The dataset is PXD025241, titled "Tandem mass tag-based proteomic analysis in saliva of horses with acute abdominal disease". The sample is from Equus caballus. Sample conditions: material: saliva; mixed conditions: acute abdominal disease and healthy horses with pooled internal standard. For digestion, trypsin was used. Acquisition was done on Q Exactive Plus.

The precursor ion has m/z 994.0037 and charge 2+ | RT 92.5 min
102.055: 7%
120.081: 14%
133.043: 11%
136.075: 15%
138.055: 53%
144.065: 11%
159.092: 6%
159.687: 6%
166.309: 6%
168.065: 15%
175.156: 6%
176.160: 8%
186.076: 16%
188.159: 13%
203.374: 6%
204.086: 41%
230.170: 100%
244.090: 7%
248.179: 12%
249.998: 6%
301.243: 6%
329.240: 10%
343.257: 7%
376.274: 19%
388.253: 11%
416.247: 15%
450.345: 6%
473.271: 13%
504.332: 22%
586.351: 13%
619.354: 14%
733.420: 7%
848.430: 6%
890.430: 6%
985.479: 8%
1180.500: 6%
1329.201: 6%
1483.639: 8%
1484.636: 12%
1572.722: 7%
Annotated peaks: 376.274 y1; 504.332 y2; 619.354 y3; 848.430 y5; 416.247 b1; 473.271 b2; 586.351 b3; 733.420 b4; 388.253 a1; 985.479 parent-NH3++; 102.055 imm(E); 120.081 imm(F); 136.075 imm(Y); 159.092 imm(W); 230.170 intact tag
Interpretation: [TMT6plex]-WGLFNEYNDDQK[TMT6plex] (99%)
Calculated monoisotopic mass: 1985.9889 Da
Matched intensity: 48%
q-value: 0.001
Precursor neutral mass: 1985.993 Da